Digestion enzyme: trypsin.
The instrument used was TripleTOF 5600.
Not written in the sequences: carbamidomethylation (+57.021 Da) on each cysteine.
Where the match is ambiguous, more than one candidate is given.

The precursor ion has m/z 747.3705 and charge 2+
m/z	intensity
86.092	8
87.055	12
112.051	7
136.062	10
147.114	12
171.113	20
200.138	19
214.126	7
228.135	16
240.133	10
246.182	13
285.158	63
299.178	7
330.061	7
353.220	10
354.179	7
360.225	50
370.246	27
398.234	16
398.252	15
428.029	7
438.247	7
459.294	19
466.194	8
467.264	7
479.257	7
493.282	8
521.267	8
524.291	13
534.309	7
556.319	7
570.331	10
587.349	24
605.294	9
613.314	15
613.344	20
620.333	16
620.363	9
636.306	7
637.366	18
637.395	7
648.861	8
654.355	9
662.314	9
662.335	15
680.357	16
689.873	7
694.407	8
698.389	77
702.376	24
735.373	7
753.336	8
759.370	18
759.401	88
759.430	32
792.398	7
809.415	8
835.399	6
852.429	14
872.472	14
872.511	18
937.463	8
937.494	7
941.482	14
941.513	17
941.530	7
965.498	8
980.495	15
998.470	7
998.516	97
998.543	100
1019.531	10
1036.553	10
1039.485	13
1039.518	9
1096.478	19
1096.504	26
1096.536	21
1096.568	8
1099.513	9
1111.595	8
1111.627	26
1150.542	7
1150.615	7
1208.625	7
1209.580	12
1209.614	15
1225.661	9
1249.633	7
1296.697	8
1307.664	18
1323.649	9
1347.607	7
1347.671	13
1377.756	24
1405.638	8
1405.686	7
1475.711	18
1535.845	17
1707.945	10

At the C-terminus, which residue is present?
The residue is lysine (K).

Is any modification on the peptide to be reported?
Yes, modified as follows: phosphorylation on S6.

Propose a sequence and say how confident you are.
VANLGS(ph)LGDQVNVK [99%]

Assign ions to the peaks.
87.06 N immonium | 147.11 y1 | 171.11 b2 | 200.14 internal-NL-CO | 228.14 internal-NL | 246.18 y2 | 285.16 b3 | 360.23 y3 | 370.25 a4 | 398.23 b4 | 459.29 y4 | 524.29 b6-H3PO4 | 556.32 y11-H3PO4^2 | 570.33 y5-NH3 | 587.35 y5 | 605.29 y11^2 | 637.37 b7-H3PO4 | 648.86 y13-H3PO4^2 | 662.31 y12^2 | 698.39 precursor-H3PO4^2 | 702.38 y6 | 759.40 y7 | 809.42 b9-H3PO4 | 872.47 y8 | 937.46 b10-H3PO4 | 941.51 y9-H3PO4 | 998.52 y10-H3PO4 | 1036.55 b11-H3PO4 | 1039.49 y9 | 1096.50 y10 | 1111.60 y11-H3PO4 | 1209.58 y11 | 1225.66 y12-H3PO4 | 1249.63 b13-H3PO4 | 1296.70 y13-H3PO4 | 1323.65 y12 | 1347.61 b13

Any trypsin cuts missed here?
It has none.